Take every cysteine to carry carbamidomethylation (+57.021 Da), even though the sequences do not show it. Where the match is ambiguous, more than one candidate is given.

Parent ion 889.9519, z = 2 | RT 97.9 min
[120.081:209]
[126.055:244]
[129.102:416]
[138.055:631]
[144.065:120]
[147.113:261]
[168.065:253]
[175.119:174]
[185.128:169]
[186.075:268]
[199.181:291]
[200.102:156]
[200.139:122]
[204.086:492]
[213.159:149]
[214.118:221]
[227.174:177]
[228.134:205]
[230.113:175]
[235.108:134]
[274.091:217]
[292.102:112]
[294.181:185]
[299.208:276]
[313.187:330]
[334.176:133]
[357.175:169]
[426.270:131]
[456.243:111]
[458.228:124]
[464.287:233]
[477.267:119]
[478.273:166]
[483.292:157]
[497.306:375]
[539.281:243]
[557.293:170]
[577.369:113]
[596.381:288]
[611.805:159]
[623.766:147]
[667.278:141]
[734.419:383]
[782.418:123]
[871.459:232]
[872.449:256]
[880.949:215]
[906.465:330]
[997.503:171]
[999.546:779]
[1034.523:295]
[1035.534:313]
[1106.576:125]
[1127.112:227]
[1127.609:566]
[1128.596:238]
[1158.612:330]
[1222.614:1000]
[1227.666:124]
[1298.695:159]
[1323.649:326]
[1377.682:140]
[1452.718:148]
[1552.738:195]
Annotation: y1 +K (147.113) | y2 +F (294.181) | y10 (1222.614) | y10++ (611.805) | y11 +T (1323.649) | y12 +E (1452.718) | b3 +VGG (214.118) | b5 +LE (456.243) | b6 +T (557.293) | b8 +PQ (782.418) | b10 +SQ (997.503) | y10-CH4SO (1158.612) | b6-H2O (539.281) | a2 (129.102) | precursor-H2O++ (880.949) | int. GGL (228.134) | int. QLD (357.175) | imm F (120.081)
Match: VGGLETPQSQLDM[Oxidation]LFK, confident
PTMs: oxidation on M13 | Theoretical neutral mass: 1777.8920 Da | Error: -1.6 ppm | Intensity explained: 30% | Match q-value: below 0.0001 | Order not fixed by the main ion series: V1-G3, P7-Q8, S9-Q10, L11-L14

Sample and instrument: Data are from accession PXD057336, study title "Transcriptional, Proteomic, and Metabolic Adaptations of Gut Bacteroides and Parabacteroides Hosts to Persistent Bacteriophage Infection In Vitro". Proteins were digested with trypsin. Instrument: Orbitrap Exploris 480; fragmentation: HCD.